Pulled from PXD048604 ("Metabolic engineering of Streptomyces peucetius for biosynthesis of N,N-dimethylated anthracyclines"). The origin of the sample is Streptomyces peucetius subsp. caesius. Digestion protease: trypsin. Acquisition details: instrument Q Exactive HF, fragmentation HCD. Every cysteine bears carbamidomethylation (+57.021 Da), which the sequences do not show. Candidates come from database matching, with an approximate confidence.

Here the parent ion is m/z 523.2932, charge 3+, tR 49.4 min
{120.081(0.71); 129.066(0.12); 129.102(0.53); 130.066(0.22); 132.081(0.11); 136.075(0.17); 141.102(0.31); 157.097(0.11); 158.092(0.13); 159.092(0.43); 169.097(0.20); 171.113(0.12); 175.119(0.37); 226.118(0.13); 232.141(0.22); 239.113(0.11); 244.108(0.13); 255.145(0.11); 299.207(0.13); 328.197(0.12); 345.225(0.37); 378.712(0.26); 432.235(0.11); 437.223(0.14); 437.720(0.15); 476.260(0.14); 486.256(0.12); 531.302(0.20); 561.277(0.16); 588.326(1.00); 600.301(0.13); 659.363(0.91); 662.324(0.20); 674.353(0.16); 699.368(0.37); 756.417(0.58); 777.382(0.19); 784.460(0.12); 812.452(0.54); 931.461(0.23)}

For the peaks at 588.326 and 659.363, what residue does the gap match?
Observed difference: 71.037. Matching residue: alanine (A). Residue mass: 71.037.

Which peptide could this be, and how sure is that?
VGGLKEDLPAGWLGR 0.99

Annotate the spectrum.
int(AG)	129.066
a2	129.102
int(PA-CO)	141.102
b2	157.097
y1-NH3	158.092
imm(W)	159.092
int(PA)	169.097
int(GL)	171.113
y1	175.119
int(PAG)	226.118
y2	232.141
int(GW)	244.108
int(GLK)	299.207
y3-NH3	328.197
y3	345.225
y7²⁺	378.712
int(LKED)	486.256
y4	531.302
y5	588.326
y6	659.363
b7	699.368
y7	756.417
a8	784.460
b8	812.452